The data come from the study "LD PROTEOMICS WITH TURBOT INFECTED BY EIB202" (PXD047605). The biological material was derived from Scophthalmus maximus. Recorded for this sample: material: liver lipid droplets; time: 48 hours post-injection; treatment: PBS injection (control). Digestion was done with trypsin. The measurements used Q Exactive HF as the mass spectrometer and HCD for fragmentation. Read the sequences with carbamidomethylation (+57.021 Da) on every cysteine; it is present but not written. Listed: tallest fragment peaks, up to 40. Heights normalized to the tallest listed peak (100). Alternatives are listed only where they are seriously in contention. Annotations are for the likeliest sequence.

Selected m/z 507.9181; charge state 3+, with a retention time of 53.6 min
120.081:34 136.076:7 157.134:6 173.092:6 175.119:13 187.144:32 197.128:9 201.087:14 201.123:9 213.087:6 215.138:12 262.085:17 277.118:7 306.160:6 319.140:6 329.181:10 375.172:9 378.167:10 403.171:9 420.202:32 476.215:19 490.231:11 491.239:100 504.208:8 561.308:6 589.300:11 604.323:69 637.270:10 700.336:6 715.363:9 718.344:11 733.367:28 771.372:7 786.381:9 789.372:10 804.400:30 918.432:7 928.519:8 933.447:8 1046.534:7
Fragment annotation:
175.119 y1
306.160 y2
420.202 y3
491.239 y4
604.323 y5
733.367 y6
804.400 y7
933.447 y8
1046.534 y9
215.138 b2
329.181 b3
476.215 b4
589.300 b5
718.344 b6
789.372 b7
918.432 b8
403.171 y3-NH3
715.363 y6-H2O
786.381 y7-H2O
197.128 b2-H2O
700.336 b6-H2O
771.372 b7-H2O
187.144 a2
561.308 a5
173.092 internal-EA-CO
201.087 internal-EA
262.085 internal-NM(ox)
375.172 internal-INM(ox)
504.208 internal-NM(ox)LE
Candidates, best first:
1. TINM(ox)LEAELANMR, confident, 99%
Mods: oxidation on M4; Monoisotopic mass: 1520.7327 Da; Precursor error: -0.2 ppm; Intensity explained: 82%; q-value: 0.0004; Measured neutral mass: 1520.732 Da